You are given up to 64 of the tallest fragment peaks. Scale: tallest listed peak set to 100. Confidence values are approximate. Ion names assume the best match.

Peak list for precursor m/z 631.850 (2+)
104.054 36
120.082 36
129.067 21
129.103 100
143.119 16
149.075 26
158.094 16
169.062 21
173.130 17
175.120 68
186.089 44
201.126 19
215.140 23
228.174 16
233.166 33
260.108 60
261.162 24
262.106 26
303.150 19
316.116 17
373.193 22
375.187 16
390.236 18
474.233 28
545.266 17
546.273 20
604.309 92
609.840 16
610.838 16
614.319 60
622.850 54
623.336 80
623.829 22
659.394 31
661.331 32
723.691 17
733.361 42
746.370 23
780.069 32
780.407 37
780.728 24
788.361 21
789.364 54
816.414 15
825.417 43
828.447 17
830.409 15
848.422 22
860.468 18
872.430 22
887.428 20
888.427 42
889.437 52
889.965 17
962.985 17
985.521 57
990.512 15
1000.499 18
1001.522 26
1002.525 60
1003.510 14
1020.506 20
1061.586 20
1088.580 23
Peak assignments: imm. F = 120.082 | y1-17 = 158.094 | y1 = 175.120 | a2 = 233.166 | b2 = 261.162 | y6 = 604.309 | precursor-18^2 = 622.850 | precursor-17^2 = 623.336 | b5 = 659.394 | y7 = 733.361 | y8-17 = 872.430 | y9-17 = 985.521 | y9 = 1002.525 | b10 = 1088.580
Ranking:
1) FILREPGSSTR (prob. 0.99)
Elemental formula: C55H91N17O17 | Calculated mass: 1261.6779 Da | Bonds covered: 4 of 10 | Protein match: HTH-type transcriptional activator CmpR (DEACI_0236, A0A8S0WQX9) | Location: 191-201 | Species: Acididesulfobacillus acetoxydans | Precursor neutral mass: 1261.685 Da | Residues whose order the peaks leave open: F1-I2, L3-R4, P6-T10
Probable second peptide in the scan: MQLVNEAPSDR, charge 2, m/z 630.31; its peaks: b2 = 260.108 | b3 = 373.193 | y4 = 474.233 | y7 = 788.361 | y8 = 887.428

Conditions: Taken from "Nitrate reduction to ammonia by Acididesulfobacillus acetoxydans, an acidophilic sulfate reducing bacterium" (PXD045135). The specimen is from Acididesulfobacillus acetoxydans. Recorded for this sample: strain: DSM 29876; material: cells; medium: anoxic basal medium with glycerol and yeast extract; time: mid-exponential phase; treatment: nitrate as electron acceptor (20 mM nitrate). The protease used was trypsin. For these measurements the instrument was Orbitrap Exploris 480 and fragmentation was done by HCD.